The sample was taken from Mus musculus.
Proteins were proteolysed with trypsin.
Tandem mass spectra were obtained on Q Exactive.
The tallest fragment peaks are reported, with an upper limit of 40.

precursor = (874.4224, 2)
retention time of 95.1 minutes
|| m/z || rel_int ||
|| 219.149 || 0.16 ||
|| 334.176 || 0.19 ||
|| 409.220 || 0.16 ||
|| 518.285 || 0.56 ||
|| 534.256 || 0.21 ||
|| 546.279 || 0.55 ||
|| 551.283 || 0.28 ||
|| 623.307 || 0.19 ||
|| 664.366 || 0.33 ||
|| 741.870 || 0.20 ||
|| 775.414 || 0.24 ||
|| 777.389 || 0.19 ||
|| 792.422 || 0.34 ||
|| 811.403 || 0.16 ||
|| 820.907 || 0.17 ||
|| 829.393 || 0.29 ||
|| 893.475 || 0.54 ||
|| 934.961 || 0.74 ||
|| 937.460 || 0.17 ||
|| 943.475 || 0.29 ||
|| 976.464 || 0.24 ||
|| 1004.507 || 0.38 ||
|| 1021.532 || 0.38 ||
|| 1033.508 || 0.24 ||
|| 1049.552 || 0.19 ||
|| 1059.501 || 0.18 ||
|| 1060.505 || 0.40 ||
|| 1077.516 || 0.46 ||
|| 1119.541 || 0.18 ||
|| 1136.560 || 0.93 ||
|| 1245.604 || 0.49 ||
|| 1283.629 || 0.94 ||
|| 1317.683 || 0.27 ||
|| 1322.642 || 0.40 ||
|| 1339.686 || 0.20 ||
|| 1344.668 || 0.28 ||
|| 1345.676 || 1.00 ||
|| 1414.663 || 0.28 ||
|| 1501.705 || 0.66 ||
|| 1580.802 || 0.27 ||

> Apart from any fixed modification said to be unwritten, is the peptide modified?
None to report.

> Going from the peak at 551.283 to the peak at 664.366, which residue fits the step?
A gap of 113.083 fits leucine or isoleucine (L/I), residue mass 113.084.

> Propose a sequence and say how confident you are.
VFSMFDQTQIQEFK
Match probability: 0.99

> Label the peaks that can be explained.
1283.629 -> y10; 1136.560 -> y9; 1501.705 -> y12; 893.475 -> y7; 1004.507 -> y8-17; 1021.532 -> y8; 792.422 -> y6; 664.366 -> y5; 1414.663 -> y11; 551.283 -> y4; 534.256 -> y4-17; 334.176 -> b3; 1119.541 -> y9-17; 219.149 -> a2